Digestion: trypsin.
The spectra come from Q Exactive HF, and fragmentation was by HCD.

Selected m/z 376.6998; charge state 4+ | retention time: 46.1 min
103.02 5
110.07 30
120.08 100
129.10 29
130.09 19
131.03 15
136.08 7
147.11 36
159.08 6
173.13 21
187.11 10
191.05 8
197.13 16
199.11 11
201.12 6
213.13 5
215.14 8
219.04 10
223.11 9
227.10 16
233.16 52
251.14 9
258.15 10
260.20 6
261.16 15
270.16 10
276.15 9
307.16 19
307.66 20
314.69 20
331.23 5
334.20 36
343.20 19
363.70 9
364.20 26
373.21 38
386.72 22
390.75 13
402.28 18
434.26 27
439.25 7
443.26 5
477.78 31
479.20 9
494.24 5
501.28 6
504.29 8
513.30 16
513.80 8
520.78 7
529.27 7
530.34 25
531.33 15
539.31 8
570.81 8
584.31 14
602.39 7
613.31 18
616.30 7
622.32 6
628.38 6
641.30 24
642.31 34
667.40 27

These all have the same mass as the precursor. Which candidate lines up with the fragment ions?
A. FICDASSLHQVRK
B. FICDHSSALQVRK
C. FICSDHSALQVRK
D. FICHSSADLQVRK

A. The b and y ion matches total 13 for A, 8 for B, 6 for C and 6 for D.

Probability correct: 99%
Peak labels:
m/z 120.08: imm. F
m/z 233.16: a2
m/z 334.20: y5²⁺
m/z 147.11: y1
m/z 477.78: y8²⁺
m/z 110.07: imm. H
m/z 129.10: y1-H2O
m/z 434.26: y7²⁺
m/z 667.40: y5
m/z 530.34: y4
m/z 173.13: internal SL-CO
m/z 130.09: y1-NH3
m/z 613.31: y11-H2O²⁺
m/z 402.28: y3
m/z 513.30: y9²⁺
m/z 261.16: b2
m/z 390.75: y6²⁺
m/z 219.04: internal CD
m/z 479.20: b4
m/z 570.81: y10²⁺
m/z 191.05: internal CD-CO
m/z 504.29: y9-H2O²⁺
m/z 201.12: internal SL
m/z 159.08: internal AS
m/z 622.32: y11²⁺
Probable second peptide in the scan: ERSGVSLAALK, charge 3, m/z 377.56; its peaks: y2 260.20, y3 331.23, b5 529.27, y6 602.39, b6 616.30